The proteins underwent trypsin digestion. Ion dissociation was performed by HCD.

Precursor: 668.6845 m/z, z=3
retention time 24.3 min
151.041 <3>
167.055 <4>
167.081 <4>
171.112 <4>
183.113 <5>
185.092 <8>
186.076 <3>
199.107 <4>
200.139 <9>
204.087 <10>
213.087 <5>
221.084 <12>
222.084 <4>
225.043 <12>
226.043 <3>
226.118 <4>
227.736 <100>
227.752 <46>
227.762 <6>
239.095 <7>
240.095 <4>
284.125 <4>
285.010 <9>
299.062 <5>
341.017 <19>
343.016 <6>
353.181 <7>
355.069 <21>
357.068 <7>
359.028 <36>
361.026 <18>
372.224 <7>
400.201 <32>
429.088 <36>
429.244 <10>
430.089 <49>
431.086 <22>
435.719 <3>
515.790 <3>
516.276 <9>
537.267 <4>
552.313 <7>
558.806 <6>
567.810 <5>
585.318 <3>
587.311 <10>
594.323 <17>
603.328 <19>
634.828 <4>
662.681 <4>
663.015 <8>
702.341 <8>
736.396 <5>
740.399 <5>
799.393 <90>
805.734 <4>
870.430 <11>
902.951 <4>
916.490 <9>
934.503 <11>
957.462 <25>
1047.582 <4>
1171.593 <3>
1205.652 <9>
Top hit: AKPSPAPSPTISAPDASGPQK - firm
Modifications: none
Theoretical neutral mass: 2003.0324 Da
Bond coverage: 13 of 20
Precursor neutral mass: 2003.032 Da
Residues whose order the peaks leave open: A1-K2, P3-A6, P7-S8, P19-K21
Annotated peaks: 372.224 y3; 429.244 y4; 516.276 y5; 587.311 y6; 702.341 y7; 799.393 y8; 400.201 y8++; 870.430 y9; 435.719 y9++; 957.462 y10; 1171.593 y12; 634.828 y13++; 902.951 y19++; 200.139 b2; 552.313 b6; 736.396 b8; 934.503 b10; 1047.582 b11; 567.810 b12++; 1205.652 b13; 603.328 b13++; 183.113 b2-NH3; 916.490 b10-H2O; 558.806 b12-H2O++; 594.323 b13-H2O++; 662.681 precursor-H2O+++; 167.081 int. PS-H2O; 171.112 int. PT-CO; 185.092 int. PS; 199.107 int. PT; 213.087 int. PD; 226.118 int. PQ; 284.125 int. APD; 353.181 int. PSPA; 537.267 int. PSPAPS; 663.015 precursor-H2O+++ M+1